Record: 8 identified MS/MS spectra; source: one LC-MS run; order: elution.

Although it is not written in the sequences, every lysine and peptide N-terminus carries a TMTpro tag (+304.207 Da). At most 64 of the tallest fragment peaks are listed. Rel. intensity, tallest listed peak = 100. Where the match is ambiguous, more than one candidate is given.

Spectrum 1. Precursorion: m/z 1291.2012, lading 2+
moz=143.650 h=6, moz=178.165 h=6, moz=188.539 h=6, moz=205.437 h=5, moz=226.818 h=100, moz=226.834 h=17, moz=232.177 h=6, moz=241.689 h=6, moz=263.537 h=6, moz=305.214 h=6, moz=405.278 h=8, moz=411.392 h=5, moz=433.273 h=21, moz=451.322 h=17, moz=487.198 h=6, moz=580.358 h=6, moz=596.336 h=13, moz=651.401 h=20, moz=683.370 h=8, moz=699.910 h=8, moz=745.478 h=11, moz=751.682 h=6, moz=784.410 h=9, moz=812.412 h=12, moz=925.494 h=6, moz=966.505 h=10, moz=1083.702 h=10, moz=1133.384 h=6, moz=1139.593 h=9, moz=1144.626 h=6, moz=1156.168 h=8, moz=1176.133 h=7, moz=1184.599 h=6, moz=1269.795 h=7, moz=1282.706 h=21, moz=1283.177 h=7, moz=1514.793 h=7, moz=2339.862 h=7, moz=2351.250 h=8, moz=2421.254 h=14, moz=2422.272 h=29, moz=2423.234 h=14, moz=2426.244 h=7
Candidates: {"QYSELEEEWKAEK": 0.99}
Explained peaks: 451.322 = y1, 580.358 = y2, 651.401 = y3, 1083.702 = y4, 1269.795 = y5, 699.910 = y6 2+, 433.273 = b1, 596.336 = b2, 683.370 = b3, 812.412 = b4, 925.494 = b5, 405.278 = a1, 1282.706 = precursor-NH3 2+, 305.214 = tag ion

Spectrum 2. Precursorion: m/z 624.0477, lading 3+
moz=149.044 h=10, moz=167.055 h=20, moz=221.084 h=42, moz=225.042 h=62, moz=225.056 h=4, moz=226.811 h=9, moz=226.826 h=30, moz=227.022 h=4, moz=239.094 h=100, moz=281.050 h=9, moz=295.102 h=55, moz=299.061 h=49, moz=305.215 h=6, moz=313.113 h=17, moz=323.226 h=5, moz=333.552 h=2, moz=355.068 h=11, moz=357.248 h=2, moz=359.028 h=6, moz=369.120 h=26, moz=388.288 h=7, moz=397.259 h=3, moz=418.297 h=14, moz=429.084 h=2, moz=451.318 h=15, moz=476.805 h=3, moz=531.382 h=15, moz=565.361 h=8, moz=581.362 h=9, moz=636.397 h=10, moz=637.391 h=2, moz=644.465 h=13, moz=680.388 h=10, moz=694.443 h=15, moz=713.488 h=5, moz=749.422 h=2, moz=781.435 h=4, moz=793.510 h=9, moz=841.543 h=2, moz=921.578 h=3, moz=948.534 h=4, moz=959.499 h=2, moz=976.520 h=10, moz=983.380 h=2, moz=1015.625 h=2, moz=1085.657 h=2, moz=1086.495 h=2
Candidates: {"LYIVQVDVGQK": 0.90}
Explained peaks: 451.318 = y1, 636.397 = y3, 418.297 = b1, 581.362 = b2, 694.443 = b3, 793.510 = b4, 921.578 = b5, 305.215 = tag ion

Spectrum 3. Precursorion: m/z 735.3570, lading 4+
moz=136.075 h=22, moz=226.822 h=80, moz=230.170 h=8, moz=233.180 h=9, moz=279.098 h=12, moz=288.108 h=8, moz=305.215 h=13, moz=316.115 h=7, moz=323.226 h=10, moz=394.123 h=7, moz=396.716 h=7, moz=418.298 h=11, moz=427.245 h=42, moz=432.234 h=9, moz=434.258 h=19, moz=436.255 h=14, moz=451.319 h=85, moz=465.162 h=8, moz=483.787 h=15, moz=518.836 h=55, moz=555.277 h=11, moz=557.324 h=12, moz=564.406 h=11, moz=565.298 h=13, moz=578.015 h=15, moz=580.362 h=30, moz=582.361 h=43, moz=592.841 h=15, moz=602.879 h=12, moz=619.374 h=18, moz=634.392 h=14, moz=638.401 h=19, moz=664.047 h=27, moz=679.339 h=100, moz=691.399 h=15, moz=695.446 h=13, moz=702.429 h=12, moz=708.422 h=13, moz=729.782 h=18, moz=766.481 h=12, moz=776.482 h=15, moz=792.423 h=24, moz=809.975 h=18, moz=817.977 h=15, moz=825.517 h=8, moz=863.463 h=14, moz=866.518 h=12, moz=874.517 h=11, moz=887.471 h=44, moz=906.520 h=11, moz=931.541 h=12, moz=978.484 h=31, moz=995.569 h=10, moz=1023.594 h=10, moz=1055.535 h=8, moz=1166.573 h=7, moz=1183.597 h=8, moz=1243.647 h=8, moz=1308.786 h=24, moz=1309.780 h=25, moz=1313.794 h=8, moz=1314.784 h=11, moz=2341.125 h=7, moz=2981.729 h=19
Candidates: {"EMNIADYDAELWQAM(ox)EQEK": 0.99}
Explained peaks: 451.319 = y1, 580.362 = y2, 708.422 = y3, 1055.535 = y6, 1183.597 = y7, 434.258 = b1, 565.298 = b2, 679.339 = b3, 792.423 = b4, 863.463 = b5, 978.484 = b6, 691.399 = y3-NH3, 1166.573 = y7-NH3, 316.115 = internal DAE, 394.123 = internal DYD, 465.162 = internal ADYD, 136.075 = imm(Y), 305.215 = tag ion

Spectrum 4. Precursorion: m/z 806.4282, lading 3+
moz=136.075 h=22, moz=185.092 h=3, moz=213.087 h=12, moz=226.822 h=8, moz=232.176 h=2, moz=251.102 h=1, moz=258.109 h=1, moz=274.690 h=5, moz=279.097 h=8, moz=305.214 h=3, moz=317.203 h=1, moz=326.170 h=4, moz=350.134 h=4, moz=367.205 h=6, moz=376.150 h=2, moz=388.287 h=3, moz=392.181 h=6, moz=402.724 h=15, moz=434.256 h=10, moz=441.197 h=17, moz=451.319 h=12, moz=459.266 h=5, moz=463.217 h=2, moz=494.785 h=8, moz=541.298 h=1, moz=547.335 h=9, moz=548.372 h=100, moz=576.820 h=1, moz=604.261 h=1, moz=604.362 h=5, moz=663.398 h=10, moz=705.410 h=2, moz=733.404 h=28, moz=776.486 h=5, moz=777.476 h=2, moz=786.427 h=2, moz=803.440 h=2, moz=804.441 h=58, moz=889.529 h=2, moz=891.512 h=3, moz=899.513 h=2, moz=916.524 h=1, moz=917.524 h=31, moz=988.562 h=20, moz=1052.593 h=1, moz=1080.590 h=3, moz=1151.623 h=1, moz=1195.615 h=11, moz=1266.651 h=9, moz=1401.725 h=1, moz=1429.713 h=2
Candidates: {"EIGEALYDAYPDLDPK": 0.99}
Explained peaks: 451.319 = y1, 548.372 = y2, 274.690 = y2 2+, 663.398 = y3, 776.486 = y4, 891.512 = y5, 988.562 = y6, 494.785 = y6 2+, 1151.623 = y7, 434.256 = b1, 547.335 = b2, 604.362 = b3, 733.404 = b4, 804.441 = b5, 917.524 = b6, 1080.590 = b7, 1195.615 = b8, 1266.651 = b9, 1429.713 = b10, 786.427 = b5-H2O, 899.513 = b6-H2O, 705.410 = a4, 889.529 = a6, 1052.593 = a7, 1401.725 = a10, 185.092 = internal PD-CO, 213.087 = internal PD, 251.102 = internal YD-CO, 258.109 = internal GEA, 279.097 = internal YD, 326.170 = internal PDL, 350.134 = internal YDA, 376.150 = internal YPD, 392.181 = internal LYD, 441.197 = internal PDLD, 463.217 = internal ALYD, 136.075 = imm(Y), 305.214 = tag ion

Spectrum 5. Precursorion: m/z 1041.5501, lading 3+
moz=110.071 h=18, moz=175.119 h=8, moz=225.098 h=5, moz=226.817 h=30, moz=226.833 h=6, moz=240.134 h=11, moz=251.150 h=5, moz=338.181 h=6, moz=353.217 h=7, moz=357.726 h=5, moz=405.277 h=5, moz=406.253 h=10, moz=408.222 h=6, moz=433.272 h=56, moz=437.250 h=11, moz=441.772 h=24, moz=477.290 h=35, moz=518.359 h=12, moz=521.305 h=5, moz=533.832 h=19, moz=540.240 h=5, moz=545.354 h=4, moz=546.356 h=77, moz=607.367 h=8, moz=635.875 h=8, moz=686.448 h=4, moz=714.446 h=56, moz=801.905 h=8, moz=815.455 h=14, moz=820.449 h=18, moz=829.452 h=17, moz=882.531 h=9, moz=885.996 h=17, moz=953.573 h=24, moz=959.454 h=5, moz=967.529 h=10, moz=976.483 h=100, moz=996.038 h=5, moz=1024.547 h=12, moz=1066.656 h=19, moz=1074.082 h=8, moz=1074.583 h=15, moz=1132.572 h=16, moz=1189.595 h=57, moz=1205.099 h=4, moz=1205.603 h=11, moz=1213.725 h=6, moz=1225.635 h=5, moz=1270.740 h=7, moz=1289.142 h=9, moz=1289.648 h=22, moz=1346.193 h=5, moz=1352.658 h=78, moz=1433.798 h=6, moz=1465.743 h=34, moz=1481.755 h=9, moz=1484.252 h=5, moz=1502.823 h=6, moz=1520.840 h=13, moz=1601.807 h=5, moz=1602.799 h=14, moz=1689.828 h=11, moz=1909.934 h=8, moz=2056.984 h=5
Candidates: {"QIPAPAALFGYSHLYGGVPGGQAEYVR": 0.99}
Explained peaks: 175.119 = y1, 437.250 = y3, 976.483 = y9, 1132.572 = y11, 1189.595 = y12, 1352.658 = y13, 1465.743 = y14, 1602.799 = y15, 801.905 = y15 2+, 1689.828 = y16, 2056.984 = y19, 1205.099 = y23 2+, 1289.142 = y25 2+, 433.272 = b1, 546.356 = b2, 714.446 = b4, 882.531 = b6, 953.573 = b7, 1066.656 = b8, 1213.725 = b9, 1270.740 = b10, 1433.798 = b11, 1520.840 = b12, 829.452 = b13 2+, 885.996 = b14 2+, 967.529 = b15 2+, 996.038 = b16 2+, 1024.547 = b17 2+, 1074.082 = b18 2+, 959.454 = y9-NH3, 1502.823 = b12-H2O, 820.449 = b13-H2O 2+, 405.277 = a1, 518.359 = a2, 686.448 = a4, 225.098 = internal SH, 240.134 = internal APA, 251.150 = internal HL, 338.181 = internal SHL, 353.217 = internal PAAL, 408.222 = internal PAPAA, 521.305 = internal PAPAAL, 540.240 = internal PGGQAE, 110.071 = imm(H), 1074.583 = b18 2+ iso1, 1205.603 = y23 2+ iso1, 1289.648 = y25 2+ iso1

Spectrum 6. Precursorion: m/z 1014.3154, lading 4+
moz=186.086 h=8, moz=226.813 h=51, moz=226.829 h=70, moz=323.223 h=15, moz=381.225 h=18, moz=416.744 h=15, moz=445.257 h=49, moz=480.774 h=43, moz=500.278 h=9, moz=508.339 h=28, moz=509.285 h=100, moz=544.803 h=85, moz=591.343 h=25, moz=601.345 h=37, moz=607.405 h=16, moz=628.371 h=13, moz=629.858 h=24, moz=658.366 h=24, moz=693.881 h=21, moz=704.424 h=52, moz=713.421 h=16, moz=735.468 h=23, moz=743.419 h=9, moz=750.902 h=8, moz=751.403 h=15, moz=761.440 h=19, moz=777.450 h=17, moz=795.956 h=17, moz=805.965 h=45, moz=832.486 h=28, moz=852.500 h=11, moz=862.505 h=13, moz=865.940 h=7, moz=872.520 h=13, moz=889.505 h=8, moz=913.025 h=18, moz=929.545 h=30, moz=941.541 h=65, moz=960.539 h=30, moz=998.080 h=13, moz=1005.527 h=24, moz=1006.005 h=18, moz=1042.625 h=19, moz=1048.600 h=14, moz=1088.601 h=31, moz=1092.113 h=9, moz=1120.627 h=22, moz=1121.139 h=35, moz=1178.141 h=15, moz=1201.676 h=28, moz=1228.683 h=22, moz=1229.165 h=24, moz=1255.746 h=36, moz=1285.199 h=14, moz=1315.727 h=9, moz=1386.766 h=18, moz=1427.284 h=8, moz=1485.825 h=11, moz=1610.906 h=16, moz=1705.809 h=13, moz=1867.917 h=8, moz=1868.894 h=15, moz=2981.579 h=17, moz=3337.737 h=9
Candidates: {"NTAIGAGAGALGGAVLTDGSTLGTLGGAAVGGVIGHQVGK": 0.99}
Explained peaks: 508.339 = y2, 607.405 = y3, 735.468 = y4, 872.520 = y5, 929.545 = y6, 1042.625 = y7, 1255.746 = y10, 628.371 = y10 2+, 713.421 = y12 2+, 777.450 = y14 2+, 1610.906 = y15, 805.965 = y15 2+, 862.505 = y16 2+, 913.025 = y17 2+, 941.541 = y18 2+, 998.080 = y19 2+, 1048.600 = y20 2+, 1092.113 = y21 2+, 1120.627 = y22 2+, 1178.141 = y23 2+, 1228.683 = y24 2+, 1285.199 = y25 2+, 1427.284 = y29 2+, 591.343 = b3, 704.424 = b4, 761.440 = b5, 832.486 = b6, 889.505 = b7, 960.539 = b8, 1088.601 = b10, 1201.676 = b11, 1315.727 = b13, 1386.766 = b14, 1485.825 = b15, 743.419 = b5-H2O, 186.086 = internal GAG, 1121.139 = y22 2+ iso1

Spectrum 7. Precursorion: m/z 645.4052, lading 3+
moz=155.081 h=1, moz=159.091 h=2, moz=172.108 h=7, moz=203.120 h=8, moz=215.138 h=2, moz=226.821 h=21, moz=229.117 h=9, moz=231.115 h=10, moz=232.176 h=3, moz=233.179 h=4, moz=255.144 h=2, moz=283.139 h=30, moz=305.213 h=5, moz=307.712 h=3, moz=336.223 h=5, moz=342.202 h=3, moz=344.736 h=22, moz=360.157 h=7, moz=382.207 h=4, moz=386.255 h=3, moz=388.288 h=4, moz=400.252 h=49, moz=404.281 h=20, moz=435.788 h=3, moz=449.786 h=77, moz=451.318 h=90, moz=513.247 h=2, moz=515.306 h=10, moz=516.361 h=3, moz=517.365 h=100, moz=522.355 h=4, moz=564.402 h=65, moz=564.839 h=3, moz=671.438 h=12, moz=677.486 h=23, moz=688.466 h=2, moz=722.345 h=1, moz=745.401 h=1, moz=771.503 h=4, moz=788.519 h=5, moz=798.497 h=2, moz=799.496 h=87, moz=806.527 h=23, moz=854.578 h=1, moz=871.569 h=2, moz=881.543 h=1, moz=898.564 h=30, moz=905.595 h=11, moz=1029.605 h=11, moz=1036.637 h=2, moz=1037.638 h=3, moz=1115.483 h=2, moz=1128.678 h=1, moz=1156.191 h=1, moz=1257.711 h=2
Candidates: {"VLPGQVMVELIK": 0.99}
Explained peaks: 451.318 = y1, 564.402 = y2, 677.486 = y3, 806.527 = y4, 905.595 = y5, 1036.637 = y6, 404.281 = b1, 517.365 = b2, 671.438 = b4, 799.496 = b5, 898.564 = b6, 1029.605 = b7, 1128.678 = b8, 1257.711 = b9, 788.519 = y4-H2O, 881.543 = b6-NH3, 771.503 = a5, 155.081 = internal PG, 203.120 = internal VM-CO, 229.117 = internal VE, 231.115 = internal VM, 283.139 = internal PGQ, 342.202 = internal VEL, 360.157 = internal MVE, 382.207 = internal PGQV, 513.247 = internal PGQVM, 305.213 = tag ion, 1037.638 = y6 iso1

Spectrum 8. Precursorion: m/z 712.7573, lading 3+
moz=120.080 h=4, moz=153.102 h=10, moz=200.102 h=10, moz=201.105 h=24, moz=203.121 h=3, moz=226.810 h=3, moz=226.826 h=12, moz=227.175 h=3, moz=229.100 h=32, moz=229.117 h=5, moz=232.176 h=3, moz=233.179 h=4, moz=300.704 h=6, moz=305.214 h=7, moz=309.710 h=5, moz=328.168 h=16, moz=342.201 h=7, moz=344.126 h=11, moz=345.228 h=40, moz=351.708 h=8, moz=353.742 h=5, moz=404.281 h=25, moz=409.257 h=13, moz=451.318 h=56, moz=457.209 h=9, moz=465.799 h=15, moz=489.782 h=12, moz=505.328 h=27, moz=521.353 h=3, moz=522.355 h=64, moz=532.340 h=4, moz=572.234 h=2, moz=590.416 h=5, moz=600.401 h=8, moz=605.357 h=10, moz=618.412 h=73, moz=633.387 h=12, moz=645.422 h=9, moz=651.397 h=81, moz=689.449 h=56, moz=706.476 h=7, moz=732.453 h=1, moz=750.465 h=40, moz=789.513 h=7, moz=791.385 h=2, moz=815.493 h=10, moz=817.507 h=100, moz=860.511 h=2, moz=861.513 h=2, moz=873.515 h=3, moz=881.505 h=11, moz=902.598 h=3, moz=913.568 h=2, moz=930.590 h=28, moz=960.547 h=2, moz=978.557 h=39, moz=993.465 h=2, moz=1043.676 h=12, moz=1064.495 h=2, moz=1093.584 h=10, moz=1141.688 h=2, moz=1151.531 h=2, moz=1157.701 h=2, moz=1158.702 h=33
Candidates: {"VTLAQLLDPMVEAK": 0.99}
Explained peaks: 451.318 = y1, 522.355 = y2, 651.397 = y3, 750.465 = y4, 881.505 = y5, 978.557 = y6, 489.782 = y6 2+, 1093.584 = y7, 404.281 = b1, 505.328 = b2, 618.412 = b3, 689.449 = b4, 817.507 = b5, 930.590 = b6, 1043.676 = b7, 1158.702 = b8, 633.387 = y3-H2O, 732.453 = y4-H2O, 960.547 = y6-H2O, 600.401 = b3-H2O, 913.568 = b6-NH3, 590.416 = a3, 789.513 = a5, 902.598 = a6, 200.102 = internal AQ, 201.105 = internal PM-CO, 227.175 = internal LL, 229.100 = internal PM, 229.117 = internal LD, 328.168 = internal PMV, 342.201 = internal LLD, 344.126 = internal DPM, 457.209 = internal LDPM, 305.214 = tag ion
Probable co-eluting peptide: LNIPMLSAAMDTVTEAR, charge 3, m/z 713.05; its peaks: 532.340 = b2, 645.422 = b3, 791.385 = y7, 873.515 = b5, 993.465 = y9, 1064.495 = y10, 1151.531 = y11

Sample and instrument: Peptides were generated by digestion with trypsin. Acquisition was done on Orbitrap Fusion Lumos.